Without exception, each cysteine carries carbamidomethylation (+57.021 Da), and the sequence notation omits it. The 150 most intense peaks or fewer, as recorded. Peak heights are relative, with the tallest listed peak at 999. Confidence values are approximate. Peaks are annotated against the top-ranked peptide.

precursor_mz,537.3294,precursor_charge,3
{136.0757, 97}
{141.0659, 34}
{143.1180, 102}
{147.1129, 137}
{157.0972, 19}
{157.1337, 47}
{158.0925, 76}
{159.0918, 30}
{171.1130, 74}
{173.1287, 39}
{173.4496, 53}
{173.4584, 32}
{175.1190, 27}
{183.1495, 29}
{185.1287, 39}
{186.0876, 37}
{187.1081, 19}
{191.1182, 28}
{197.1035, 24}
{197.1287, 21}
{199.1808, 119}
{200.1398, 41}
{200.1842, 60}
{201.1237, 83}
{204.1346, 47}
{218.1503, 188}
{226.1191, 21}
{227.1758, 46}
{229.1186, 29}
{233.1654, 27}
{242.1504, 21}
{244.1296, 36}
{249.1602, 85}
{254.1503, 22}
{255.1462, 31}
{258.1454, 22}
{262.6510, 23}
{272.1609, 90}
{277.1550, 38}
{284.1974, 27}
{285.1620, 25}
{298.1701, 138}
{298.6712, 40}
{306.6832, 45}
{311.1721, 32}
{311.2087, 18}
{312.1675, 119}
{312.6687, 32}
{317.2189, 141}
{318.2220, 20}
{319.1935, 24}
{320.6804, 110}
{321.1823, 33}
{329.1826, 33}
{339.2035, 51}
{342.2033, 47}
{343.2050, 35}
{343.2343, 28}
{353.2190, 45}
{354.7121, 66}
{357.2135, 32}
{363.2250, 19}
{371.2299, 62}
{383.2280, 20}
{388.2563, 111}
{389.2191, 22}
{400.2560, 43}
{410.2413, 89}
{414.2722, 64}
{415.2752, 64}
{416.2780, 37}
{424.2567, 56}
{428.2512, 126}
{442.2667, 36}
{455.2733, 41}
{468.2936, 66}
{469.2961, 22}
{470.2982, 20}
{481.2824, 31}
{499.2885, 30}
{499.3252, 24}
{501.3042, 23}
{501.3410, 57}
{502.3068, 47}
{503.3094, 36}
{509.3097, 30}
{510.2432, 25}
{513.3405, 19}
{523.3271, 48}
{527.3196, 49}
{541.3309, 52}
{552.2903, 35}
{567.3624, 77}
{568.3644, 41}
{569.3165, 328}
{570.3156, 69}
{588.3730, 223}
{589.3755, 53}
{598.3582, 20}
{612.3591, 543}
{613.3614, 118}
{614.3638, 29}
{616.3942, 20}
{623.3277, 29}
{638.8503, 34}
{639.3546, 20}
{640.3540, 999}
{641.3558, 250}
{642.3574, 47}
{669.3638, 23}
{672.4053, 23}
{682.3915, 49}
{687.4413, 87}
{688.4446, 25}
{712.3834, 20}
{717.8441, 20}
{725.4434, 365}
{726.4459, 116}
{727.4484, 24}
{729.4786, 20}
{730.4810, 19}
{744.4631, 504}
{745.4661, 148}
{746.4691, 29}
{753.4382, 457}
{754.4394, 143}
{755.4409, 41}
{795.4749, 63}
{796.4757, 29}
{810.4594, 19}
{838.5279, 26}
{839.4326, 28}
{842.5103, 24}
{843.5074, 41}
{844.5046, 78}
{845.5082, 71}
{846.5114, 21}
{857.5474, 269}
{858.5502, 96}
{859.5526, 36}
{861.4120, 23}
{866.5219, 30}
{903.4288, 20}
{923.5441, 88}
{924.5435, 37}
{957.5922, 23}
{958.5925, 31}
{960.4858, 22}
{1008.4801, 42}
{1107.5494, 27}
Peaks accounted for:
143.12,int(LG-CO)
147.11,y1+
157.10,int(GV)
157.13,int(AI-CO)
158.09,int(AN-CO)
171.11,int(LG)
185.13,int(AI)
186.09,int(AN)
187.11,int(VS)
197.10,b2-NH3+
199.18,int(IL-CO)
200.14,y2-H2O+
201.12,y2-NH3+
218.15,y2+
226.12,int(GVS-H2O)
227.18,int(IL)
242.15,int(LGA)
244.13,int(GVS)
254.15,int(SLA-H2O)
272.16,int(SLA)
284.20,int(ILG)
285.16,b6++
312.17,b7-NH3++
312.67,b7-NH3++ M+1
317.22,y3+
318.22,y3+ M+1
320.68,b7++
321.18,b7++ M+1
357.21,int(LGVS)
371.23,y4-NH3+
388.26,y4+
455.27,b5+
501.34,y5+
552.29,b6-NH3+
569.32,b6+
570.32,b6+ M+1
588.37,y6+
589.38,y6+ M+1
612.36,a7+
613.36,a7+ M+1
614.36,a7+ M+2
623.33,b7-NH3+
640.35,b7+
641.36,b7+ M+1
642.36,b7+ M+2
687.44,y7+
688.44,y7+ M+1
725.44,a8+
726.45,a8+ M+1
727.45,a8+ M+2
744.46,y8+
745.47,y8+ M+1
746.47,y8+ M+2
753.44,b8+
754.44,b8+ M+1
755.44,b8+ M+2
838.53,a9+
857.55,y9+
858.55,y9+ M+1
859.55,y9+ M+2
866.52,b9+
923.54,b10+
924.54,b10+ M+1
Top candidate: GRLGANAILGVSLAVAK [high, 99%]
PTMs: none
Elemental formula: C71H128N22O20
Precursor mass error: -0.7 ppm
Bonds covered: 12 of 16
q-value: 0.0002
Source protein: Enolase (eno, Q8RI55)
Protein positions: 104-120
Organism: Fusobacterium nucleatum

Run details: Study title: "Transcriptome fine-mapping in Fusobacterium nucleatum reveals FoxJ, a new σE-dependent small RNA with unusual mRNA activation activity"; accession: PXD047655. Material from Fusobacterium nucleatum subsp. nucleatum ATCC 23726 was analysed. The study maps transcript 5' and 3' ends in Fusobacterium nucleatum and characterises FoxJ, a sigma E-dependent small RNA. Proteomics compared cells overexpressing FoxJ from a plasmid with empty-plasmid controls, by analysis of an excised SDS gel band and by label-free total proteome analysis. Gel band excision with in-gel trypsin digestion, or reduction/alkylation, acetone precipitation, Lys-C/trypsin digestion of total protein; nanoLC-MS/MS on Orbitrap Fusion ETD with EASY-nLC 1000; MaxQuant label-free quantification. The protein sample was treated with trypsin for digestion. Peptides were fragmented with HCD and the spectra were recorded on Orbitrap Fusion.